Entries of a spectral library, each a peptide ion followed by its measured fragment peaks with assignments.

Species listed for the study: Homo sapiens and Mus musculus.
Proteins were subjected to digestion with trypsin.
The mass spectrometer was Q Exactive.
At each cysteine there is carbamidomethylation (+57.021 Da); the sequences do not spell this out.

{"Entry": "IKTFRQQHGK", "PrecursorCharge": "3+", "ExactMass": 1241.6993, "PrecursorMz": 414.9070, "peaks": [[86.097,49,"imm L/I"],[91.058,3],[97.330,2],[97.505,2],[101.108,3,"imm K"],[110.071,7,"imm H"],[112.087,2,"imm R-NH3"],[120.081,2,"imm F"],[126.091,6],[129.102,100,"y1-H2O"],[130.050,2],[130.086,5,"y1-NH3"],[144.832,1],[147.113,5,"y1"],[175.119,4],[186.123,7,"y2-H2O"],[195.088,2,"int(HG)"],[204.133,13,"y2"],[230.147,2,"int(KT)"],[242.186,2,"b2"],[248.161,2],[295.278,2],[326.968,2],[341.192,4,"y3"],[343.191,2],[344.975,21],[377.213,2,"y6²⁺"],[385.707,5],[399.702,2],[403.226,2],[408.902,5,"precursor-H2O³⁺"],[428.716,2],[437.220,3],[449.751,3],[450.744,5,"y7²⁺"],[455.233,2],[463.750,3],[472.234,3],[473.285,2],[479.257,2],[483.255,3],[484.242,2],[492.261,12,"y8-H2O²⁺"],[499.282,3],[501.267,58,"y8²⁺"],[528.774,11],[530.301,7],[547.796,2],[548.292,3],[549.304,2],[556.309,9,"y9-H2O²⁺"],[556.804,10,"y9-NH3²⁺"],[558.312,3],[565.314,41,"y9²⁺"],[602.384,2],[701.459,2],[798.400,5],[873.428,2],[900.479,3,"y7"],[1001.515,2,"y8"]]}
Posterior probability: 0.99

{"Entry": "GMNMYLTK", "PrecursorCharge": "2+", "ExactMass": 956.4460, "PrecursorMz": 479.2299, "peaks": [[68.050,2],[70.066,26],[72.081,13],[74.061,4,"imm T"],[84.045,5],[84.081,20,"imm K-NH3"],[85.011,5],[86.097,60,"imm L/I"],[87.056,16,"imm N"],[88.040,3],[92.017,6],[97.513,3],[101.071,4],[102.055,5],[103.022,4],[104.053,11,"imm M"],[110.071,10],[112.087,3],[113.071,100],[120.081,7],[129.102,32,"y1-H2O"],[129.112,3],[130.086,7,"y1-NH3"],[134.994,4],[136.075,23,"imm Y"],[141.065,4],[143.118,7],[147.112,14,"y1"],[155.081,2],[161.074,49,"a2"],[161.088,3],[170.093,2],[173.074,3],[173.129,4],[175.119,9],[178.053,7],[186.123,2],[187.144,19],[189.069,13,"b2"],[210.025,17],[212.021,4],[212.040,3],[215.139,6],[218.095,5],[230.149,5,"y2-H2O"],[246.089,8],[248.159,21,"y2"],[272.171,21],[292.655,3],[295.110,3],[303.111,5,"b3"],[361.244,12,"y3"],[368.172,3],[381.210,3],[409.153,17,"int(NMY)"],[522.236,3,"int(NMYL)"],[524.308,11,"y4"],[567.284,4],[591.351,4],[641.320,3],[655.348,7,"y5"],[743.408,3],[752.364,8,"y6-NH3"],[769.389,22,"y6"]]}
Posterior probability: 0.99